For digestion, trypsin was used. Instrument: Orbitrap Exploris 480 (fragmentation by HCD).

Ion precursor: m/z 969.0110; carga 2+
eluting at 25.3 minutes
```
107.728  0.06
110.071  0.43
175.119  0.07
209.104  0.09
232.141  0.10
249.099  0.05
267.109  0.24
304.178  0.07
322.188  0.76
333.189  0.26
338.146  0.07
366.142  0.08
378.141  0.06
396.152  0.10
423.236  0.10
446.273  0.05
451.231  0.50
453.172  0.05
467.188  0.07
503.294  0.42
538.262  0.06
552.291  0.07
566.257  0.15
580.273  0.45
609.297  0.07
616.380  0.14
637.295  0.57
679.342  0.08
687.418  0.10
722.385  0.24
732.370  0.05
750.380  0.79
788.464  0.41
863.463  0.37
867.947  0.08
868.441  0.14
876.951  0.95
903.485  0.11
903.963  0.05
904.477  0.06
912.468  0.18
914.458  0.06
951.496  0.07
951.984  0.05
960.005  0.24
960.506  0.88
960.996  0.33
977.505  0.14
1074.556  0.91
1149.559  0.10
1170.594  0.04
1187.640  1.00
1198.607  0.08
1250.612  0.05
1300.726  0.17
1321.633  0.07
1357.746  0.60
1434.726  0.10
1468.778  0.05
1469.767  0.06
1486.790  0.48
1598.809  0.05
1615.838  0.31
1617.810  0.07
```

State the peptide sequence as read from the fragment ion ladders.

Given a precursor m/z of 969.0110 and a charge of 2+, the neutral mass equals 1936.007 Da.

y series, C-terminal end first, starting from the mass of water plus a proton (19.018):
y1 175.119: +156.101 = R
y2 232.141: +57.022 = G
y3 333.189: +101.048 = T
y4 446.273: +113.084 = L/I
y5 503.294: +57.021 = G
y6 616.380: +113.086 = L/I
y7 687.418: +71.038 = A
y8 788.464: +101.046 = T
y9 903.485: +115.021 = D
y10 960.506: +57.021 = G
y11 1074.556: +114.050 = N
y12 1187.640: +113.084 = L/I
y13 1300.726: +113.086 = L/I
y14 1357.746: +57.020 = G
y15 1486.790: +129.044 = E
y16 1615.838: +129.048 = E
Delta mass, final y ion to intact peptide (MH+): 321.18 = residues left unassigned

b series, read from the N-terminus, starting from a proton (1.007):
b ion 322.188: +321.181 = residues left unassigned
b ion 451.231: +129.043 = E
b ion 580.273: +129.042 = E
b ion 637.295: +57.022 = G
b ion 750.380: +113.085 = L/I
b ion 863.463: +113.083 = L/I
b ion 977.505: +114.042 = N
b ion 1149.559: +172.054 = perhaps D + G (order unknown)
b ion 1250.612: +101.053 = T
b ion 1321.633: +71.021 = A
b ion 1434.726: +113.093 = L/I

So far the sequence reads [321.181 Da]EEGLLNGDTALGLTGR, with masses in place of the unread parts. Each L may be isoleucine.

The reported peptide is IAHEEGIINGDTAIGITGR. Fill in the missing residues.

321.181 = IAH (calculated 321.180)
Whole peptide: calculated 1936.001 Da, measured 1936.007.

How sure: 99%
Peak identities: 110.071 is immonium H, 175.119 is y1, 209.104 is internal AH, 232.141 is y2, 249.099 is internal HE-H2O, 267.109 is internal HE, 304.178 is b3-H2O, 322.188 is b3, 333.189 is y3, 338.146 is internal AHE, 378.141 is internal HEE-H2O, 396.152 is internal HEE, 423.236 is a4, 446.273 is y4, 451.231 is b4, 453.172 is internal HEEG, 467.188 is internal AHEE, 503.294 is y5, 580.273 is b5, 609.297 is a6, 616.380 is y6, 637.295 is b6, 687.418 is y7, 722.385 is a7, 732.370 is b7-H2O, 750.380 is b7, 788.464 is y8, 863.463 is b8, 867.947 is y17-H2O++, 868.441 is y17-NH3++, 876.951 is y17++, 903.485 is y9, 903.963 is y18-NH3++, 912.468 is y18++, 960.005 is prec-H2O++, 960.506 is y10, 977.505 is b9, 1074.556 is y11, 1149.559 is b11, 1187.640 is y12, 1250.612 is b12, 1300.726 is y13, 1321.633 is b13, 1357.746 is y14, 1434.726 is b14, 1468.778 is y15-H2O, 1469.767 is y15-NH3, 1486.790 is y15, 1598.809 is y16-NH3, 1615.838 is y16